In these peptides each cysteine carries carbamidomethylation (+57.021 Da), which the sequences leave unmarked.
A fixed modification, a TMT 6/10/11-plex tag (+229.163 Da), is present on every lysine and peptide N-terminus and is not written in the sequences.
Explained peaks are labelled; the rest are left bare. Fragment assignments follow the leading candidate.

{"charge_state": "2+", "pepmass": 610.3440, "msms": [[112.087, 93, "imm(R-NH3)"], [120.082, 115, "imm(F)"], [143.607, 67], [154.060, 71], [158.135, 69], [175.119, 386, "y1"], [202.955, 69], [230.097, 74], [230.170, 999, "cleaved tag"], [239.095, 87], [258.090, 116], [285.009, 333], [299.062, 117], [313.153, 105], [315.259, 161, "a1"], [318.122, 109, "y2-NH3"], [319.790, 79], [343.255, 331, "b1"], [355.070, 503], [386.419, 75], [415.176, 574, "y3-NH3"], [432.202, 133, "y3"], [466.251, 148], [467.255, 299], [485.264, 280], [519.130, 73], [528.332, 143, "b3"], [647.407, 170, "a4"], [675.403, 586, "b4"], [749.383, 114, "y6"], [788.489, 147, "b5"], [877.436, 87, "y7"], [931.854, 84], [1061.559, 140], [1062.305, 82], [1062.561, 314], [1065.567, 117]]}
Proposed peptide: LQGFIPCR
Certainty: firm, 99%
Also possible: none in contention
PTMs: only the fixed ones
Calculated mass: 1218.6746 Da
Precursor mass error: -0.9 ppm
Share of listed intensity explained: 56%
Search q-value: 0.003
From protein: Mitogen-activated protein kinase kinase kinase 1 (MAP3K1, Q13233)
Residues: 1006-1013
Taxon: Homo sapiens
Order not fixed by the main ion series: P6-C7

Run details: Source species: Homo sapiens. Lysate mix (HEK293, K-562, placenta, HepG2) incubated with kinobeads and inhibitor dose series (30 uM start, 5-fold dilution); TMT labelled, no offline fractionation, Orbitrap LC-MS/MS. Conditions of this sample: material: lysate mix of HEK293, K-562, HepG2 cells and placenta; method: kinobeads pull-down, TMT labelled. The enzyme used for digestion was trypsin.